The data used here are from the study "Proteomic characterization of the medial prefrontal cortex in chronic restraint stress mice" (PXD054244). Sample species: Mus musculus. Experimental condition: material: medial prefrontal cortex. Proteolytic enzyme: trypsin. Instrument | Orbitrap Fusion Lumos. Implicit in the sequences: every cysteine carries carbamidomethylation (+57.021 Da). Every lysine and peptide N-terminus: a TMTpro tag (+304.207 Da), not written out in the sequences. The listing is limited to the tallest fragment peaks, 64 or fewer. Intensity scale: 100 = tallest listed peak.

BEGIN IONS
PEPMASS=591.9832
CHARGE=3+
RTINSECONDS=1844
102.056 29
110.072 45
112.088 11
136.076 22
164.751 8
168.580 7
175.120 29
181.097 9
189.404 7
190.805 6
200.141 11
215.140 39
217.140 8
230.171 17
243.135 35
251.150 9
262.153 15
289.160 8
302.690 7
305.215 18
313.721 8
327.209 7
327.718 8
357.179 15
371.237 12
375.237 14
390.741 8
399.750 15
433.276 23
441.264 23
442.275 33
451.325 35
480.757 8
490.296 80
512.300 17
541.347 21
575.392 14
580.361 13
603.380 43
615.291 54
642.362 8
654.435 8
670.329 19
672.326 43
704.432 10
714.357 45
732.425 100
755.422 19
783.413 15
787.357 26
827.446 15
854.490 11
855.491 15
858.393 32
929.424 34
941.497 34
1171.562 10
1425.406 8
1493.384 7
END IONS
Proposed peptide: QGLELAADCHLSR
Assignment confidence: confident, 99%
Modifications: only the fixed ones; Theoretical neutral mass: 1772.9164 Da; Backbone bonds with an ion: 12 of 12; Observed mass: 1772.928 Da
Explained peaks: 175.12 (y1 +R), 262.15 (y2 +S), 375.24 (y3 +L), 512.30 (y4 +H), 672.33 (y5 +C), 787.36 (y6 +D), 858.39 (y7 +A), 929.42 (y8 +A), 1171.56 (y10 +EL), 433.28 (b1 +Q), 490.30 (b2 +G), 603.38 (b3 +L), 732.43 (b4 +E), 575.39 (a3), 704.43 (a4), 215.14 (LE-CO internal), 243.14 (LE internal), 251.15 (HL internal), 102.06 (imm E), 110.07 (imm H), 112.09 (imm R-NH3), 305.22 (tag ion)